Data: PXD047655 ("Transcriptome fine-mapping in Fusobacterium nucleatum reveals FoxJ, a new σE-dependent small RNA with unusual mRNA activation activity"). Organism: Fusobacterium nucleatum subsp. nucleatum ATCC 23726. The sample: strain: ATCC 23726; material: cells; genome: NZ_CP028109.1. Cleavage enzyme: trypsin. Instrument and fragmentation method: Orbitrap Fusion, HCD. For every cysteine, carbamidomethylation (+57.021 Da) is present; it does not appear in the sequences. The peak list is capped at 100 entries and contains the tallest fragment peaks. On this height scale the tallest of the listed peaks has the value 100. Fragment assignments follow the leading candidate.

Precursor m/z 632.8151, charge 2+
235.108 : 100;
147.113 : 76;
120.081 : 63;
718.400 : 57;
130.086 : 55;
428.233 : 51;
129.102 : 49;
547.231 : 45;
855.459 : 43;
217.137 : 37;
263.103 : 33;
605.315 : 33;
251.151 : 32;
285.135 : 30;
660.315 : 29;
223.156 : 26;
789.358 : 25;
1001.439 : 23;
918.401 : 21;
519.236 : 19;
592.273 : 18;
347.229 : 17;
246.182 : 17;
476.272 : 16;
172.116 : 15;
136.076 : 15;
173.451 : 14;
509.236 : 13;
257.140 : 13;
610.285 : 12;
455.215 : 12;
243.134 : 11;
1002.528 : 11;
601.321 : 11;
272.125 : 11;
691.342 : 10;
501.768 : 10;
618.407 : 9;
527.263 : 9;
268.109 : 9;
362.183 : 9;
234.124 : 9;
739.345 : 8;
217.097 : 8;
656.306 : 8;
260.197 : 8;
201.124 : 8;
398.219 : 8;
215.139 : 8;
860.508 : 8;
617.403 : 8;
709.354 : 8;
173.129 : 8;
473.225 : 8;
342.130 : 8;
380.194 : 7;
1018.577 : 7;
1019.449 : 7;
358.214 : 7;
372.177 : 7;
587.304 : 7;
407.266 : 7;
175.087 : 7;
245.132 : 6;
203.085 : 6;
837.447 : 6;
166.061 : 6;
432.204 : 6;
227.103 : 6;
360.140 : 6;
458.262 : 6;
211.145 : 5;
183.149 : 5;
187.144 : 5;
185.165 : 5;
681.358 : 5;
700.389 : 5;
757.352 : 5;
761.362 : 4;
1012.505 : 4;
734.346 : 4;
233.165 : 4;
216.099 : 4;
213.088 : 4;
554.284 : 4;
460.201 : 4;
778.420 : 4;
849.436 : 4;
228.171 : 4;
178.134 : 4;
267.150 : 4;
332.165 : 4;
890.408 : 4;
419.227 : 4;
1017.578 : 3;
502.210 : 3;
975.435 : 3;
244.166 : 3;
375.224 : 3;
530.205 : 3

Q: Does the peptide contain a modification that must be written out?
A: Yes. Modification(s): deamidation on N1.

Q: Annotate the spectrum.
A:
ion	m/z
a2	235.108
y1	147.113
F immonium	120.081
y6	718.400
y1-NH3	130.086
y7²⁺	428.233
y1-H2O	129.102
b4	547.231
y7	855.459
b2	263.103
y5	605.315
internal-HL	251.151
internal-FH	285.135
b5	660.315
internal-HL-CO	223.156
b6	789.358
b8-H2O	1001.439
b7	918.401
a4	519.236
y3	347.229
y2	246.182
y4	476.272
internal-HLEE	509.236
internal-FH-CO	257.140
internal-LE	243.134
y8	1002.528
y8²⁺	501.768
internal-FHLE	527.263
internal-HLE-H2O	362.183
internal-TV	201.124
internal-FHL	398.219
internal-LE-CO	215.139
internal-TV-CO	173.129
internal-LEET	473.225
internal-EET-H2O	342.130
internal-HLE	380.194
b8	1019.449
internal-LEE	372.177
y5-H2O	587.304
y7-H2O	837.447
internal-FFH	432.204
internal-EET	360.140
y4-H2O	458.262
y6-H2O	700.389
a6	761.362
y2-H2O	228.171
a7	890.408
y7-H2O²⁺	419.227
b4-NH3	530.205

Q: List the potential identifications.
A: N[Deamidated]FFHLEETVK (near certain, 98%)